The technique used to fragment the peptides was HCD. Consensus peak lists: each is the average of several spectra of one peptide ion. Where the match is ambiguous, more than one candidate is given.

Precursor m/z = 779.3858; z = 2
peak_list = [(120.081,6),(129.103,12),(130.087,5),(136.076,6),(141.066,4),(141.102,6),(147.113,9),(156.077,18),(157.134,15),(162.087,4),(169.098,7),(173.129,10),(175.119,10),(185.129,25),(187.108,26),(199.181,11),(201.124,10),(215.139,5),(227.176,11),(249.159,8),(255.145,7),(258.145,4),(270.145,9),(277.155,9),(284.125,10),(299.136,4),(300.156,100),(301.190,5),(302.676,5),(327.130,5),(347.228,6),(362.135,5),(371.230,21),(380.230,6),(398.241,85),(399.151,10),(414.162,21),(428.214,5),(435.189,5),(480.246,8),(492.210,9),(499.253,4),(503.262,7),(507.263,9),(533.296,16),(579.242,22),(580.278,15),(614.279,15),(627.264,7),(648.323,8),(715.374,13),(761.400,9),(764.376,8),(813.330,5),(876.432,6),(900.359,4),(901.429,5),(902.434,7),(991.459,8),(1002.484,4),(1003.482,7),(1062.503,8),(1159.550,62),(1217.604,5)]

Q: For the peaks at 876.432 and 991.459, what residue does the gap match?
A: gap=115.027; residue=aspartate (D); residue mass=115.027

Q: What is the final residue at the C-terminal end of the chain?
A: Lysine (K).

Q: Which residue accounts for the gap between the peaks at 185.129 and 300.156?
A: With a residue mass of 115.027, aspartate (D) matches the gap of 115.027.

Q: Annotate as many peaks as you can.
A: [(147.113, "y1"), (347.228, "y3"), (533.296, "y5"), (648.323, "y6"), (761.400, "y7"), (876.432, "y8"), (991.459, "y9"), (1062.503, "y10"), (1159.550, "y11"), (580.278, "y11²⁺"), (185.129, "b2"), (300.156, "b3"), (129.103, "y1-H2O"), (130.087, "y1-NH3"), (157.134, "a2"), (284.125, "internal PAD"), (399.151, "internal PADD"), (627.264, "internal PADDID")]

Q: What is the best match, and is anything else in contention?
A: LADVPADDIDGESIK
Reliability: 99%